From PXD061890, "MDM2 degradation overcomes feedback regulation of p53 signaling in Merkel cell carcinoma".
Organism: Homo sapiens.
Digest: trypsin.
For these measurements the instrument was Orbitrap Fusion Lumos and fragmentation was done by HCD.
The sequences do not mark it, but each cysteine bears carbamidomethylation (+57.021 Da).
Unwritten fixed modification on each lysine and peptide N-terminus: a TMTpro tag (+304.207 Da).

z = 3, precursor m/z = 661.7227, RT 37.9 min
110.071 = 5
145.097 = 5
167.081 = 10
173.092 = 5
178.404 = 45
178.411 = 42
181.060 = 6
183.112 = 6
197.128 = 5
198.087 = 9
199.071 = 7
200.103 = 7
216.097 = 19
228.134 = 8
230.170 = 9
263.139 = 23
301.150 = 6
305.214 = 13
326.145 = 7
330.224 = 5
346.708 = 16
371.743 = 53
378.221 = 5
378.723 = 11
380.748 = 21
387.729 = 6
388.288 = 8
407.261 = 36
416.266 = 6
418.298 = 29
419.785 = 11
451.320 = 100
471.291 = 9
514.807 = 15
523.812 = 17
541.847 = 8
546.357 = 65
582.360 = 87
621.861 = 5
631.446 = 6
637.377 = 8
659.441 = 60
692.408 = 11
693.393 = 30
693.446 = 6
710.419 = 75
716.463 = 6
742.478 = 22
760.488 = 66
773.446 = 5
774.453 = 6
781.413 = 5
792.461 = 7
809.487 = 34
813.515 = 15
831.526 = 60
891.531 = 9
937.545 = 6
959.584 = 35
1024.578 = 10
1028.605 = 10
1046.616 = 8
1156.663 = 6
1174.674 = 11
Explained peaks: 451.320 is y1 +K; 582.360 is y2 +M; 710.419 is y3 +Q; 809.487 is y4 +V; 937.545 is y5 +Q; 1024.578 is y6 +S; 418.298 is b1 +L; 546.357 is b2 +Q; 659.441 is b3 +L; 760.488 is b4 +T; 831.526 is b5 +A; 959.584 is b6 +Q; 1046.616 is b7 +S; 1174.674 is b8 +Q; 692.408 is y3-18; 693.393 is y3-17; 792.461 is y4-17; 742.478 is b4-18; 813.515 is b5-18; 1028.605 is b7-18; 1156.663 is b8-18; 631.446 is a3; 145.097 is int TA-28; 173.092 is int TA; 198.087 is int QS-18; 200.103 is int AQ; 216.097 is int QS; 228.134 is int QV; 301.150 is int TAQ; 305.214 is intact tag
Suggested sequence: LQLTAQSQVQMK (99%)
Mods: only the fixed ones
Formula: C74[13C]14H153N19[15N]4O25S
Calculated monoisotopic mass: 1982.1480 Da
Precursor error: -0.9 ppm
Matched intensity: 65%
Bonds covered: 11 of 11
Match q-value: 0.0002
Protein match: Menin (MEN1, O00255)
Protein positions: 577-588
Species: Homo sapiens
Stretches of unproven order: none